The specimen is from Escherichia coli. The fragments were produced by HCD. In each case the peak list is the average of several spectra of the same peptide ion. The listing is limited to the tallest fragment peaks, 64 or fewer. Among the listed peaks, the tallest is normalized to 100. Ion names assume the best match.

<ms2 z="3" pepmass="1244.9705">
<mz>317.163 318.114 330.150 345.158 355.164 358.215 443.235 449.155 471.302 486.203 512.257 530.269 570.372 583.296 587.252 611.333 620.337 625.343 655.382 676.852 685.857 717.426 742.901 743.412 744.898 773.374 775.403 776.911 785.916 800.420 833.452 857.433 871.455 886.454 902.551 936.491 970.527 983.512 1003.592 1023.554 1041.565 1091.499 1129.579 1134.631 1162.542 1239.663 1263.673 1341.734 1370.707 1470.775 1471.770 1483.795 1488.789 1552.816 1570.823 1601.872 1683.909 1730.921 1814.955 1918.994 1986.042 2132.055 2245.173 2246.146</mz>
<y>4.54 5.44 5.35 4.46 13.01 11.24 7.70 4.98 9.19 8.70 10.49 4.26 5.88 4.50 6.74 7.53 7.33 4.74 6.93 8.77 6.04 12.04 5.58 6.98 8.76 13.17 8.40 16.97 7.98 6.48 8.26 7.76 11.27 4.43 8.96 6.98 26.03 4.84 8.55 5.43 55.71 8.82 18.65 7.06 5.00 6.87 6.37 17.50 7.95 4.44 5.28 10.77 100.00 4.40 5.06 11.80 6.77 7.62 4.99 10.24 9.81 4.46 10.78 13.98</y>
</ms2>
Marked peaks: y6 at 717.43 | y9 +TGK at 1003.59 | y10 +M at 1134.63 | y11 +E at 1263.67 | y13 +PQ at 1488.79 | y13^2 at 744.90 | y14 +I at 1601.87 | y15 +E at 1730.92 | y17 +GM at 1918.99 | b7 at 655.38 | b10 +SDI at 970.53 | b11 +A at 1041.57 | b13 +PT at 1239.66 | b13^2 at 620.34 | b14 +M at 1370.71 | b14^2 at 685.86 | b15 +L at 1483.80 | b16 +S at 1570.82 | b16^2 at 785.92 | b17 +L at 1683.91 | b18 +M at 1814.96 | b19^2 +G at 936.49 | b21 +ME at 2132.06 | y13-H2O at 1470.78 | y13-NH3 at 1471.77 | b11-H2O at 1023.55 | b13-H2O^2 at 611.33 | b14-H2O^2 at 676.85 | b16-H2O at 1552.82 | b16-H2O^2 at 776.91 | b17-H2O^2 at 833.45 | int GME at 318.11 | int PTM at 330.15 | int PQE at 355.16 | int PLF at 358.22 | int PTML at 443.24 | int MGME at 449.16 | int PLFI at 471.30 | int PQEM at 486.20 | int PTMLS at 530.27 | int PLFIV at 570.37 | int PQEMT at 587.25
Peptide call: AVEGGKLSDIAPTMLSLMGMEIPQEMTGKPLFIVE
Confidence: 99%
Could also be: none in contention
Modifications: none
Share of listed intensity explained: 72%
From protein: 2,3-bisphosphoglycerate-independent phosphoglycerate mutase (gpmI, P37689)
Organism: Escherichia coli